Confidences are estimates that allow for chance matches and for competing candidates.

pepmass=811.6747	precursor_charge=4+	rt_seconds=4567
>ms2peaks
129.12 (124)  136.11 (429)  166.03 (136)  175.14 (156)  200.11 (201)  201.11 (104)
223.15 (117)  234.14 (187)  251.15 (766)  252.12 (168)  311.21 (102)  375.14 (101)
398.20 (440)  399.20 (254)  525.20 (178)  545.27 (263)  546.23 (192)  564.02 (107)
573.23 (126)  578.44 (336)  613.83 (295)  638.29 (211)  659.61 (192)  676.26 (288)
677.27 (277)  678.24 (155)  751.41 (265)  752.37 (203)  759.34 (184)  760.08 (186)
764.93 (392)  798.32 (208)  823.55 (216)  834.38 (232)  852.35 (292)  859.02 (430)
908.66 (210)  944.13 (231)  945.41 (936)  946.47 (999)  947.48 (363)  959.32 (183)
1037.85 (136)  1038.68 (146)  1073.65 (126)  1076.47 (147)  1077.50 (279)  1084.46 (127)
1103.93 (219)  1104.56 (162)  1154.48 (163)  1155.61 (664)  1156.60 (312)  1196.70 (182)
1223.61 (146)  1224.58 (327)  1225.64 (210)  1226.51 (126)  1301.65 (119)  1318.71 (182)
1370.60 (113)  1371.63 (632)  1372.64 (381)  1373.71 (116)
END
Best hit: NSHSVIITPGYGMAVAQAQYPVAEITEKLR (very strong)
Theoretical neutral mass: 3242.6758 Da
Error: -1.9 ppm
Intensity explained: 40%
Bond coverage: 15 of 29
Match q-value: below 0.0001
Measured neutral mass: 3242.670 Da
Identified fragments: 1155.61 (y10), 398.20 (y3-H2O), 859.02 (y15++), 136.11 (Y immonium), 578.44 (y10++), 1156.60 (y10 isotope), 613.83 (b12++), 852.35 (b8), 751.41 (b7), 545.27 (y4), 834.38 (b8-H2O), 944.13 (y17++), 823.55 (y14++), 638.29 (b6), 908.66 (y16++), 798.32 (y22+++), 759.34 (y6), 959.32 (y8), 1196.70 (y22++), 1318.71 (y11), 525.20 (b5), 175.14 (y1), 1037.85 (y19++ or y29-H2O+++), 1084.46 (b21-H2O++), 573.23 (y15+++), 1301.65 (y11-NH3)

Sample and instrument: Protease for the digest: trypsin. Spectra were acquired by HCD fragmentation; the instrument was Orbitrap Fusion. Fragment m/z values are accurate only to about 0.5.